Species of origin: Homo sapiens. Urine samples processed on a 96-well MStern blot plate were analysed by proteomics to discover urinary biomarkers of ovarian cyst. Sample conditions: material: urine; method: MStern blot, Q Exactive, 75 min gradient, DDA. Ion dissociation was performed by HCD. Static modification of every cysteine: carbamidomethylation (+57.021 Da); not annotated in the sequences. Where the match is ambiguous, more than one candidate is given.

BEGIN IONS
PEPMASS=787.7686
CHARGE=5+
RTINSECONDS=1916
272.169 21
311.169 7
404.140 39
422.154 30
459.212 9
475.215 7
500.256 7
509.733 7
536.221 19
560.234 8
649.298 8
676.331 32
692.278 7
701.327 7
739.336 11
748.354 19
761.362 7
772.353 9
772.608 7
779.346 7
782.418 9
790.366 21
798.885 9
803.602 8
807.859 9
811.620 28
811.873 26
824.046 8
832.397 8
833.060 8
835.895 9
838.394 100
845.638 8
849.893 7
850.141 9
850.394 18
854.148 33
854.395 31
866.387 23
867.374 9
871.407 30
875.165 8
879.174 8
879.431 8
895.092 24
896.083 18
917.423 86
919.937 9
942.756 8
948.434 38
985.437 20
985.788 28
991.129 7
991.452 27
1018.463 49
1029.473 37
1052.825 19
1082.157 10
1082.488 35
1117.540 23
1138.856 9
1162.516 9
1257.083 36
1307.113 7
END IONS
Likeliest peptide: EEYVGLSANQCAVPAKDRVDCGYPHVTPKECNNR selected as M+1 (fairly confident, 85%)
Molecular formula: C164H257N51O56S3
Calculated mass: 3932.7992 Da
Explained intensity: 50%
Bond coverage: 15 of 33
Order taken from the database: E1-Y3, V4-S7, A8-N9, P14-D17, V19-D20, C21-Y23, P24-H25, P28-K29, E30-R34
Annotated peaks: y21+++ at 838.394, y7 at 917.423, y8 at 1018.463, b3-H2O at 404.140, y24+++ at 948.434, y21++ at 1257.083, y11++ at 676.331, b3 at 422.154, y22+++ at 871.407, y23+++ at 895.092, y14++ at 866.387, y9 at 1117.540, y27+++ at 1052.825, b16-H2O++ at 850.394, y7++ at 459.212, b5-H2O at 560.234, y16+++ at 649.298, y25+++ at 991.129, y17+++ at 701.327, y8++ at 509.733, y5 at 692.278